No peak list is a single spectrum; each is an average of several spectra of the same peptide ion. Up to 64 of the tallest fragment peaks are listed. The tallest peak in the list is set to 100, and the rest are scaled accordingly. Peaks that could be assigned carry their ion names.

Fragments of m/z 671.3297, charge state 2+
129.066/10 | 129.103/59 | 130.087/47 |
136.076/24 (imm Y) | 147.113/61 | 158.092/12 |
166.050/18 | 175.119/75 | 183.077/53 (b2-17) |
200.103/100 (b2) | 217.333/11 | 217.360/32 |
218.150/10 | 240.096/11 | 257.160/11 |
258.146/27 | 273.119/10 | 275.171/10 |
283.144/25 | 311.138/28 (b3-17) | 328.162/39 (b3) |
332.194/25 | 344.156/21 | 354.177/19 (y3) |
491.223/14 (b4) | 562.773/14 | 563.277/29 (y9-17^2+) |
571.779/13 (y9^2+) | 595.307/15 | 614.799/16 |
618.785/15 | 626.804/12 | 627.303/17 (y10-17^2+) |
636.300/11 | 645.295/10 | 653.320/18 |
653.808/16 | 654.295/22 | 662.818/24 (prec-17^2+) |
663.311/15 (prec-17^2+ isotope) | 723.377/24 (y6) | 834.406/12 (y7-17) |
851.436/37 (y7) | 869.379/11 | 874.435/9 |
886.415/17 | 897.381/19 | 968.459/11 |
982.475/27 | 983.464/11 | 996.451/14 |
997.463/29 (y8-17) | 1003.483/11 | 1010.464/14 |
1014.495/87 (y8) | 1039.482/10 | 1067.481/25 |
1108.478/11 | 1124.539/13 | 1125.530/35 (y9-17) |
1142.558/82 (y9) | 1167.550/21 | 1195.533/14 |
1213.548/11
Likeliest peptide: AQQYQQQLGQK + a sodium ion in place of a proton (+21.982 Da) (site open)
Confidence: 0.99

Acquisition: The sample was sourced from Escherichia coli. Spectra were acquired by HCD fragmentation.